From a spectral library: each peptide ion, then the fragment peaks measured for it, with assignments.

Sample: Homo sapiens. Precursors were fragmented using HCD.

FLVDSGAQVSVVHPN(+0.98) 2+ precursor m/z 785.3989
1309.642 <20> y13
1210.570 <41> y12
1095.543 <23> y11
1079.539 <6>
1008.511 <28> y10
980.484 <7>
951.488 <14> y9
917.471 <13> b9
880.455 <19> y8
865.448 <6>
863.427 <13> y8-NH3
818.402 <10> b8
778.423 <7>
752.394 <36> y7
690.347 <9> b7
655.324 <6> y13(2+)
653.326 <65> y6
652.340 <5>
566.294 <31> y5
562.287 <7> b5
558.251 <7>
522.304 <10>
475.257 <14> b4
467.225 <17> y4
463.219 <7>
443.223 <6>
423.234 <19> int(SVVH)
368.156 <38> y3
360.229 <13> b3
350.145 <15> y3-H2O
336.203 <11> int(VVH)
332.131 <10>
315.206 <6>
302.134 <6> int(VDS)
261.160 <100> b2
237.134 <8> int(VH)
235.121 <6> int(HP)
233.165 <80> a2
231.098 <28> y2
120.081 <37> immonium F
How sure: 0.99